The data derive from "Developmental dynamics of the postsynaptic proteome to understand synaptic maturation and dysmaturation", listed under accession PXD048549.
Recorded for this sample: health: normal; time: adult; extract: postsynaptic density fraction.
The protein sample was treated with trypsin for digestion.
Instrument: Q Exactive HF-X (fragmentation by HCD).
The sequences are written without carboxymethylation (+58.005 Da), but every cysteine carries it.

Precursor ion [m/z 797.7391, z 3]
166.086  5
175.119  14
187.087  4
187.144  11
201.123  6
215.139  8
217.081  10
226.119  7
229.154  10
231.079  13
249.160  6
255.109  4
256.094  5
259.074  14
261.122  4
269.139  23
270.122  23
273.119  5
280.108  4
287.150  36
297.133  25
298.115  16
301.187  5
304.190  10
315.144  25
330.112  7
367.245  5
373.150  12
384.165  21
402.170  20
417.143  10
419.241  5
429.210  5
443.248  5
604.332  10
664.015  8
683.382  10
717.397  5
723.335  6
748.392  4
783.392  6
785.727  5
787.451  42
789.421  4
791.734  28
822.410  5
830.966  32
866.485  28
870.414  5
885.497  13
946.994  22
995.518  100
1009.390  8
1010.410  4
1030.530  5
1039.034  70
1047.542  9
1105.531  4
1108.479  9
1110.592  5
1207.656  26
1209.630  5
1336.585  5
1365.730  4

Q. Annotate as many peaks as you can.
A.
mz,ion
175.12,y1
226.12,int. QP
231.08,int. PC-CO
259.07,int. PC
287.15,a2
297.13,b2-H2O
298.12,b2-NH3
315.14,b2
330.11,int. PCA
367.25,int. PLR
384.17,b3-H2O
417.14,int. SPCA
419.24,y3
443.25,y8 2+
604.33,y12 2+
664.02,y19 3+
717.40,y6
787.45,y15 2+
791.73,p-H2O 3+
830.97,y16 2+
866.49,y17 2+
885.50,y8
946.99,y18 2+
995.52,y19 2+
1030.53,y20-NH3 2+
1039.03,y20 2+
1110.59,y11
1207.66,y12

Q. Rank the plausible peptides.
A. QWSPCASPLRPPGAPAGLQPFR
ID confidence: 99%
Alternative assignments: nothing close